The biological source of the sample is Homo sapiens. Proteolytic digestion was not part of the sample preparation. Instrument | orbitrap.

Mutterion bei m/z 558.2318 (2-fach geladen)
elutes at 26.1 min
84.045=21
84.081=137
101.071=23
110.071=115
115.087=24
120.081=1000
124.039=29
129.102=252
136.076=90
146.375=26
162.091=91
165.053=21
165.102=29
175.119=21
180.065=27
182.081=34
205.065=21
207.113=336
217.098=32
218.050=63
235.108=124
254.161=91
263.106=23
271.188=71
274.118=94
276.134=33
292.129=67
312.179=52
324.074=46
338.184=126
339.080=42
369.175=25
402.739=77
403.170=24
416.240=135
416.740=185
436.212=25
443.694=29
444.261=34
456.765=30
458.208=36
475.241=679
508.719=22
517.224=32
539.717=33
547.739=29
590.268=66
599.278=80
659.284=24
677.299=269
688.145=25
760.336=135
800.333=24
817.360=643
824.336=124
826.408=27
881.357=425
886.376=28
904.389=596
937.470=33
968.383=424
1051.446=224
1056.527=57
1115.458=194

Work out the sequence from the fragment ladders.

Neutral mass 1114.449 Da (precursor m/z 558.2318, 2+).

y series, read from the C-terminus, beginning at water plus a proton (19.018):
y1 182.081: +163.063 = Y
y2 338.184: +156.103 = R
y3 475.241: +137.057 = H
y4 590.268: +115.027 = D
y5 677.299: +87.031 = S
y6 824.336: +147.037 = M(+15.99)
y7 881.357: +57.021 = G
y8 968.383: +87.026 = S
Spacing between the final y ion and MH+: 147.07 = F

b ions read from the N-terminal end; the starting point is a proton (1.007):
b2 235.108: +234.101 = a gap consistent with A + Y, or F + S, or H + P
b3 292.129: +57.021 = G

FSGM[Oxidation]SDHRY, calculated mass 1114.450 Da, is the peptide that was matched.

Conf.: very strong
Assigned peaks: imm. H 110.071; imm. F 120.081; imm. Y 136.076; y1 182.081; internal GM[Oxidation] 205.065; a2 207.113; b2-H2O 217.098; b2 235.108; b3-H2O 274.118; b3 292.129; y2 338.184; y3 475.241; y4 590.268; y5-H2O 659.284; y5 677.299; y6-CH4SO 760.336; y7-CH4SO 817.360; y6 824.336; y7 881.357; y8-CH4SO 904.389; y8 968.383; parent 1115.458